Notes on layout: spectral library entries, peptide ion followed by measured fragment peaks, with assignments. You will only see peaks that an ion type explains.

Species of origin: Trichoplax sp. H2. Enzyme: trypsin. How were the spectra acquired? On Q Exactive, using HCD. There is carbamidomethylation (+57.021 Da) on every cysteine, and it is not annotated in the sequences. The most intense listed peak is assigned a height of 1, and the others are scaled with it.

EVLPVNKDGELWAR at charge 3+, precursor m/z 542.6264
pk 84.045 0.12 (immonium E-H2O); pk 84.081 0.09 (immonium K-NH3); pk 86.097 1.00 (immonium L/I);
pk 102.055 0.07 (a(1)); pk 159.092 0.06 (immonium W); pk 169.133 0.16 (internal PV-CO);
pk 175.119 0.14 (y(1)); pk 185.164 0.13 (internal VL-CO); pk 197.128 0.10 (internal PV);
pk 201.123 0.27 (a(2)); pk 211.107 0.05 (b(2)-H2O); pk 213.159 0.10 (internal VL);
pk 229.117 0.13 (b(2)); pk 246.155 0.04 (y(2)); pk 311.169 0.03 (internal PVN);
pk 428.893 0.07 (y(11)^3+); pk 432.234 0.06 (y(3)); pk 544.774 0.06 (y(9)^2+);
pk 545.318 0.03 (y(4)); pk 642.836 0.13 (y(11)^2+); pk 731.379 0.06 (y(6));
pk 846.410 0.07 (y(7))
P(correct): 0.99